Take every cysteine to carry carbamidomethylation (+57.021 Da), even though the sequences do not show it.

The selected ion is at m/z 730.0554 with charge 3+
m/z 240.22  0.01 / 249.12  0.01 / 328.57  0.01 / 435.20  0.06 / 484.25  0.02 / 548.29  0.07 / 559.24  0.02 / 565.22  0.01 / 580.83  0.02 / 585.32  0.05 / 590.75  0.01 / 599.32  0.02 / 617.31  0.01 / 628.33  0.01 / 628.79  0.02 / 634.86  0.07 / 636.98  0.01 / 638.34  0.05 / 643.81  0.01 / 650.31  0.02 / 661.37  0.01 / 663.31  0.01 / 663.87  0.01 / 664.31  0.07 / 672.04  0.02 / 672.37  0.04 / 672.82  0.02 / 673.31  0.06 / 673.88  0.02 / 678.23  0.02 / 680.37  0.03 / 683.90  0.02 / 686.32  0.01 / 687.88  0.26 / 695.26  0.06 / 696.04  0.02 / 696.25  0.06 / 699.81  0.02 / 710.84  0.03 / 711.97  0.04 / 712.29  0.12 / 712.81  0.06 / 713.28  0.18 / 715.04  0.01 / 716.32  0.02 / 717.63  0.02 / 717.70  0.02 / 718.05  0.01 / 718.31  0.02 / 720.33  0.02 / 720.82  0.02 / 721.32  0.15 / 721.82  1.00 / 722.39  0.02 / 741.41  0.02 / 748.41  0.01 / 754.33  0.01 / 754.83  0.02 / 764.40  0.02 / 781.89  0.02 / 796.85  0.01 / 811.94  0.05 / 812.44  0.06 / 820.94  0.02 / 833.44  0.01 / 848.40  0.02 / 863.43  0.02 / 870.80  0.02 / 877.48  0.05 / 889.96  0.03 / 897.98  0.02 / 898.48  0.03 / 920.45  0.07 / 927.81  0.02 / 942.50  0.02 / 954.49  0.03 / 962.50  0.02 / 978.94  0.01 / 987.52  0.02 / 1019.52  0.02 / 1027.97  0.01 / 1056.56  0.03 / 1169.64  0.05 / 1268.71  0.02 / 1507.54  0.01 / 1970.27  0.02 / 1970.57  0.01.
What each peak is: 435.20 y3 | 548.29 y4 | 661.37 y5 | 863.43 y7 | 920.45 y8 | 1019.52 y9 | 585.32 b5 | 741.41 b7 | 1056.56 b10 | 1169.64 b11 | 1268.71 b12
Rank 1: LLQETGVSEVLVGDSLIEMR
Probability correct: 0.90
Chemical formula: C94H162N24O33S | Precursor mass error: -0.6 ppm | Cleavages seen: 9 of 19 | Precursor neutral mass: 2187.144 Da

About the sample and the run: Source organism: Staphylococcus aureus. Recorded for this sample: strain: USA300 JE2; material: cells; medium: tryptic soy agar with 100 mM MgCl2; time: 24 h growth; extract: streptavidin enrichment of probe-labelled proteins. Digest: trypsin. Recorded with CID fragmentation (instrument: LTQ Orbitrap).